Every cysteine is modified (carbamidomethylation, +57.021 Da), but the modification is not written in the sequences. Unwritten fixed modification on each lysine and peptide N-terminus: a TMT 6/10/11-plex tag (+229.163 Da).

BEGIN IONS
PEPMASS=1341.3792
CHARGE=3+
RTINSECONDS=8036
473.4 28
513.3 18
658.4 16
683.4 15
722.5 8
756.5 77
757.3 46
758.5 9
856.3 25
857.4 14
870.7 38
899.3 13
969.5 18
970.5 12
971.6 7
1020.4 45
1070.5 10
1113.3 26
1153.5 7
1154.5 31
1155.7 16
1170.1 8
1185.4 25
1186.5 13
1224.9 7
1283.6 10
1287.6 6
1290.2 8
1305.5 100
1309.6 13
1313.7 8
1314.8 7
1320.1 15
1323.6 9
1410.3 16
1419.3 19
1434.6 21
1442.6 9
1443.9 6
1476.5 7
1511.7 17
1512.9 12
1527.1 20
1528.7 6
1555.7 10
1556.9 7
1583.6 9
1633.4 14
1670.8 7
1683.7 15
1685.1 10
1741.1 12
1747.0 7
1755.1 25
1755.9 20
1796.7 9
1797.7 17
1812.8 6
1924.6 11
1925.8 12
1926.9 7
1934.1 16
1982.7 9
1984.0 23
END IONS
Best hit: TAGAQVVLTDQ[+0.9840]ELQLWPSDLDKPSASEGLPPGSR (fair); TAGAQVVLTDQELQ[+0.9840]LWPSDLDKPSASEGLPPGSR (speculative); TAGAQVVLTDQELQLWPSDLDKPSASEGLPPGSR isolated at M+1 (speculative)
Protein: 2',3'-cyclic-nucleotide 3'-phosphodiesterase (Cnp, P16330); Residues: 294-327; Taxon: Mus musculus
What each peak is (best match): y5 513.3; b5 658.4; y7 683.4; b12^2+ 722.5; y13^2+ 756.5; b7 856.3; b7 iso1 857.4; y15^2+ 870.7; y9 899.3; b8 969.5; y18^2+ 1020.4; b9 1070.5; y19^2+ 1113.3; y12 1154.5; y12 iso1 1155.7; b10 1185.4; b10 iso1 1186.5; y22^2+ 1290.2; y24-H2O^2+ 1410.3; y24^2+ 1419.3; b22^2+ 1434.6; y25^2+ 1476.5; y13 1511.7; y26^2+ or b24^2+ 1527.1; a13 1528.7; y27^2+ 1583.6; y28^2+ 1633.4; b27^2+ 1670.8; b15 1797.7; b33^2+ 1924.6; b16 1984.0

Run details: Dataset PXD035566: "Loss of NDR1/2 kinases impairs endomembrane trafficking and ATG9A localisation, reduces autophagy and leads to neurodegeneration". The biological material was derived from Mus musculus. Recorded for this sample: strain: C57BL/6J background; material: hippocampus; time: postnatal day 20; extract: total proteome (phospho-enrichment flow-through), high-pH reversed-phase fraction; tmt mix: 5 control and 5 Ndr1/2 double knockout hippocampi; fraction: high-pH fraction 4. Proteins were subjected to digestion with trypsin. The fragmentation method was CID, and the measurements were made on Orbitrap Eclipse. Fragments were measured at unit resolution, so match them within 0.5 m/z.